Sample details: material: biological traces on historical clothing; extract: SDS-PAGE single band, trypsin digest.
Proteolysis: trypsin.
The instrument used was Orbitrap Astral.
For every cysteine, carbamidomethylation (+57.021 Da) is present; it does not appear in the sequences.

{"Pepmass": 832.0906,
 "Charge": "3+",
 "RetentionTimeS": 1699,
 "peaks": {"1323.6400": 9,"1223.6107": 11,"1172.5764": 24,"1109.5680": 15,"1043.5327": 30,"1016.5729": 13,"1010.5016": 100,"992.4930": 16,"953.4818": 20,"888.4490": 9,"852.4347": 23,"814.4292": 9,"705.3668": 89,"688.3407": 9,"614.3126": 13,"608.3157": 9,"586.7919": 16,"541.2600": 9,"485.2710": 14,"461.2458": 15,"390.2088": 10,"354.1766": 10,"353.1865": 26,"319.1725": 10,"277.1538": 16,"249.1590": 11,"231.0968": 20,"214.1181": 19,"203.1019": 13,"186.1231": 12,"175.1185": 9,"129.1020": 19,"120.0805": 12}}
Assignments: 175.1185 [y1 +R] | 319.1725 [y3 +SG] | 390.2088 [y4 +A] | 461.2458 [y5 +A] | 608.3157 [y6 +F] | 705.3668 [y7 +P] | 353.1865 [y7++] | 852.4347 [y8 +F] | 953.4818 [y9 +T] | 1010.5016 [y10 +G] | 1109.5680 [y11 +V] | 1223.6107 [y12 +N] | 231.0968 [b2 +TE] | 1043.5327 [b10] | 1172.5764 [b11 +E] | 586.7919 [b11++] | 688.3407 [y7-NH3] | 992.4930 [y10-H2O] | 541.2600 [b5-H2O] | 203.1019 [a2] | 186.1231 [VN-CO internal] | 214.1181 [VN internal] | 120.0805 [immonium F]
First choice: TEQSLKAEGVEVNVGTFPFAASGR - secure
Modifications: none
Molecular formula: C109H172N30O37
Calculated monoisotopic mass: 2493.2500 Da
Cleavages seen: 14 of 23
Measured neutral mass: 2493.250 Da
Residues whose order the peaks leave open: T1-E2, Q3-V10, S22-G23